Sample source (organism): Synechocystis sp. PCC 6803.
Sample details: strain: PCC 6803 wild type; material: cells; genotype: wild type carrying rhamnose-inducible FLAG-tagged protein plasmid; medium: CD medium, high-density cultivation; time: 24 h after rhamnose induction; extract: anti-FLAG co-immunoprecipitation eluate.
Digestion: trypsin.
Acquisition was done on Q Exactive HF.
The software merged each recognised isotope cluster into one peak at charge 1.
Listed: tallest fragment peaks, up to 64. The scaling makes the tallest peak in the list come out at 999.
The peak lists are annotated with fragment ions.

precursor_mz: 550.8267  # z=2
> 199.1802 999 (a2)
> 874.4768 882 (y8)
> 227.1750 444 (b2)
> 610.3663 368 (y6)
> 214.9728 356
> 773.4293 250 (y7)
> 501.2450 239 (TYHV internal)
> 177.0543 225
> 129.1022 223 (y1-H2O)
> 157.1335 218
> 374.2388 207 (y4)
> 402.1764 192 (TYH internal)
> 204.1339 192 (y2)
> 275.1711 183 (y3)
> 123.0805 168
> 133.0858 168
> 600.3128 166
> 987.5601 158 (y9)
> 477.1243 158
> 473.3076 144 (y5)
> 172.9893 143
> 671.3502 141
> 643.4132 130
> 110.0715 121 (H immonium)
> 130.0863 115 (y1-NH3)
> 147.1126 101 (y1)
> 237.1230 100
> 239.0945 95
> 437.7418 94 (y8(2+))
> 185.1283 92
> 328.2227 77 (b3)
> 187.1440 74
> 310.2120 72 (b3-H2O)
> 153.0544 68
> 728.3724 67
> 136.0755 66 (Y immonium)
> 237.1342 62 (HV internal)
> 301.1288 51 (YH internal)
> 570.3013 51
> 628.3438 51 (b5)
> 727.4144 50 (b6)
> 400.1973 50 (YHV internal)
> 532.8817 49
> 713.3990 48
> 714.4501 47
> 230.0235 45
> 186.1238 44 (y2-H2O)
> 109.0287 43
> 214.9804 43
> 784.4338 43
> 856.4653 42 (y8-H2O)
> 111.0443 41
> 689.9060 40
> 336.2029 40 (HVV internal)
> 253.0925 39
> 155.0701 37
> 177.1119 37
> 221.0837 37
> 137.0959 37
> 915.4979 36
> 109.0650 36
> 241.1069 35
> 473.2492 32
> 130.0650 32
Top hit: ILTYHVVAGK
Est. probability: 0.99
PTMs: none; Calculated mass: 1099.6390 Da; Explained intensity: 63%; Bond coverage: 9 of 9; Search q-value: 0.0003; Protein match: Uncharacterized protein sll1735 (sll1735, P73392); Organism: Synechocystis sp.; Precursor neutral mass: 1099.639 Da; Order not fixed by the main ion series: none